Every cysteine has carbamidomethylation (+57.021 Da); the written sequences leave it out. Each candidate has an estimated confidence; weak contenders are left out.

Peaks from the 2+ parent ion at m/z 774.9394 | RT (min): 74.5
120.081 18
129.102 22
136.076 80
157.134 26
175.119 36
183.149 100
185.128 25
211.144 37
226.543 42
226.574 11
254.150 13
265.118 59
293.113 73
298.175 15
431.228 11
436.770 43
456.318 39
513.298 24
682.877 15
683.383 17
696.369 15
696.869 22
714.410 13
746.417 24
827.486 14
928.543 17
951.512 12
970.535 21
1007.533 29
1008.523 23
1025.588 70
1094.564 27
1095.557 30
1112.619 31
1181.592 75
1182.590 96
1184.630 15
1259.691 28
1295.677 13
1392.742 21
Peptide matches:
  AIYTIDELSVLRR | 0.70
  something unlisted | 0.30
Peak identities: 175.119 (y1+), 436.770 (y7++), 682.877 (y11++), 185.128 (b2+), 970.535 (y8-NH3+), 431.228 (b4-H2O+), 157.134 (a2+), 136.076 (immonium Y), 683.383 (y11++ isotope)

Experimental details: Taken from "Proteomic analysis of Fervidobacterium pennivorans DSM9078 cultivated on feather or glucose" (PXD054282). The material is from Fervidobacterium pennivorans DSM 9078. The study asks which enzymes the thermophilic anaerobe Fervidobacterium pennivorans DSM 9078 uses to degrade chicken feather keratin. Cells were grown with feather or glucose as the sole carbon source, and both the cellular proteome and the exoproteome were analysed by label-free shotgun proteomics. Experimental condition: strain: DSM 9078; genome: CP003260. Protease used: trypsin. Run on Orbitrap Exploris 480.